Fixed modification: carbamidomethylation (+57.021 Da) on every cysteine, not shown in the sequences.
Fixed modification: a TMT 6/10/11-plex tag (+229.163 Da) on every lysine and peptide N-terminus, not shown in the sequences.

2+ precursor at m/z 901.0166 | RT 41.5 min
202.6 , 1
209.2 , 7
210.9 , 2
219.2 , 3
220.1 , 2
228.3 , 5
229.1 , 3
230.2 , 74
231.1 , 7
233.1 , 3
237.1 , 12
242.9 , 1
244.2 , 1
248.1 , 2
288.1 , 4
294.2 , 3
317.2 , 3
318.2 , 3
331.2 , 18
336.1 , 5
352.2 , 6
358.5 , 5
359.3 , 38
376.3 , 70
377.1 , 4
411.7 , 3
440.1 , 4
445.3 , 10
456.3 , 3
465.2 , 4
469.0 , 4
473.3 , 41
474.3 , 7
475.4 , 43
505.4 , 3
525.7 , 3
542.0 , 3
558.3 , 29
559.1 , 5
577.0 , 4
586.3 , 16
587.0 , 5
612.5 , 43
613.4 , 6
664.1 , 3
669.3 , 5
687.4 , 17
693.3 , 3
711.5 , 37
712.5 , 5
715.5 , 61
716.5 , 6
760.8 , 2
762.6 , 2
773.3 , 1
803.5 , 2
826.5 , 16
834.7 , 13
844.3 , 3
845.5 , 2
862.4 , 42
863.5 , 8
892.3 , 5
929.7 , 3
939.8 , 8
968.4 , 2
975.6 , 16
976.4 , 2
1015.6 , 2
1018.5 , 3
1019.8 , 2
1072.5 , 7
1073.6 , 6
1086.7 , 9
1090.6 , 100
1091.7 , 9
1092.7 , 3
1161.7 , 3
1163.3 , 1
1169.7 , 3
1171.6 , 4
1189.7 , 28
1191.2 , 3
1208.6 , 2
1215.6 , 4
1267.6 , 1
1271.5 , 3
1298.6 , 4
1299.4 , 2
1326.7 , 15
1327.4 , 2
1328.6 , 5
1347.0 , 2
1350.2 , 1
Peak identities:
ion	m/z
y1 +K	376.3
y2 +V	475.4
y3 +H	612.5
y4 +V	711.5
y5 +D	826.5
y6 +I	939.8
y7 +F	1086.7
b1 +E	359.3
b2 +N	473.3
b3 +L	586.3
b4 +E	715.5
b5 +F	862.4
b6 +I	975.6
b7 +D	1090.6
b8 +V	1189.7
b9 +H	1326.7
b2-NH3	456.3
b8-H2O	1171.6
a1	331.2
a2	445.3
a3	558.3
a4	687.4
a8	1161.7
y1 iso1	377.1
b2 iso1	474.3
y3 iso1	613.4
y4 iso1	712.5
b4 iso1	716.5
b5 iso1	863.5
b6 iso1	976.4
b7 iso1	1091.7
Best candidate: ENLEFIDVHVK
Probability correct: 99%
Molecular formula: C77[13C]8H135N17[15N]2O23
Calculated monoisotopic mass: 1800.0187 Da
Intensity explained: 71%
Backbone bonds with an ion: 10 of 10
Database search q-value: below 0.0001
Protein: Leukocyte elastase inhibitor A (Serpinb1a, Q9D154)

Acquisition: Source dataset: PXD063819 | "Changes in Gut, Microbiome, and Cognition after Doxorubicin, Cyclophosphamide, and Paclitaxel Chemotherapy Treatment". Sampled organism(s): Mus musculus. The protease used was trypsin. MS used: Orbitrap Eclipse. Fragments were measured at unit resolution, so match them within 0.5 m/z.